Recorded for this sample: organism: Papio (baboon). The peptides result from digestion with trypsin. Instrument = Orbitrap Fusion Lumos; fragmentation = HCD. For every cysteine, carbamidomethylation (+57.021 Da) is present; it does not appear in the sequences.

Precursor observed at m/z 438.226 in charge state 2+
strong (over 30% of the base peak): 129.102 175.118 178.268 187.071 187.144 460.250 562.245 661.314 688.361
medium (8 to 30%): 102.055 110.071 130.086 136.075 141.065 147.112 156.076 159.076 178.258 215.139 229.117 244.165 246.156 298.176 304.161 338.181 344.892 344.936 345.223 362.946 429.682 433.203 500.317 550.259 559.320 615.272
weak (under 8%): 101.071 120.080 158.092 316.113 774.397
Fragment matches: 175.118 is y1, 304.161 is y2, 433.203 is y3, 562.245 is y4, 661.314 is y5, 774.397 is y6, 215.139 is b2, 158.092 is y1-NH3, 187.144 is a2, 102.055 is immonium E
Shortlist:
- TLVEEER (very strong, 99%)
PTMs: none
Formula: C36H62N10O15
Theoretical neutral mass: 874.4396 Da
Share of listed intensity explained: 40%
Bond coverage: 6 of 6
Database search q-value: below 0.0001
Probable second peptide in the scan: GEEVDVAR/2 at m/z 437.72, with 187.071 is b2, 246.156 is y2, 316.113 is b3, 345.223 is y3, 460.250 is y4, 559.320 is y5, 688.361 is y6